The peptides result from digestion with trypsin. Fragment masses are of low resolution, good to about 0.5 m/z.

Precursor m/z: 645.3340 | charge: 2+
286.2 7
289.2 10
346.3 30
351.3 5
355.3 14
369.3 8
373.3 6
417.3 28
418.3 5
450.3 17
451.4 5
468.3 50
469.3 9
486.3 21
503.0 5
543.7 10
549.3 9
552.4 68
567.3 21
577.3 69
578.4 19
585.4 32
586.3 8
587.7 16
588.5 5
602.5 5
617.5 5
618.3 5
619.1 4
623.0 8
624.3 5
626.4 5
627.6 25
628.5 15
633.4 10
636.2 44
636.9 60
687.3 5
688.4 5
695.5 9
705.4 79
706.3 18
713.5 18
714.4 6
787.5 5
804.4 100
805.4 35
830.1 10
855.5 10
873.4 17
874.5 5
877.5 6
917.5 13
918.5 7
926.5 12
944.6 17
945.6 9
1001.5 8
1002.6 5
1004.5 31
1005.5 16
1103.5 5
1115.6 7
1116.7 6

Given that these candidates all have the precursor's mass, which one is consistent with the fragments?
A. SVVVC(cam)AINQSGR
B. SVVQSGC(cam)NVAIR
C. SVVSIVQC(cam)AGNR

C. Per candidate, the matched b and y ions number 7 for A, 7 for B and 20 for C.

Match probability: 0.99
Ions assigned: 804.4 (y7), 705.4 (y6), 577.3 (y5), 552.4 (y10++), 468.3 (b5-H2O), 636.2 (parent-H2O++), 805.4 (y7 isotope), 585.4 (b6), 1004.5 (y9), 346.3 (y3), 417.3 (y4), 567.3 (b6-H2O), 486.3 (b5), 578.4 (y5 isotope), 706.3 (y6 isotope), 713.5 (b7), 944.6 (b9), 873.4 (b8), 1005.5 (y9 isotope), 355.3 (b4-H2O), 917.5 (y8), 926.5 (b9-H2O), 855.5 (b8-H2O), 289.2 (y2), 695.5 (b7-H2O), 469.3 (b5-H2O isotope), 945.6 (b9 isotope), 586.3 (b6 isotope), 1001.5 (b10), 918.5 (y8 isotope), 1115.6 (b11), 286.2 (b3), 373.3 (b4), 714.4 (b7 isotope), 1002.6 (b10 isotope), 874.5 (b8 isotope), 418.3 (y4 isotope), 1103.5 (y10), 687.3 (y6-H2O), 503.0 (y9++)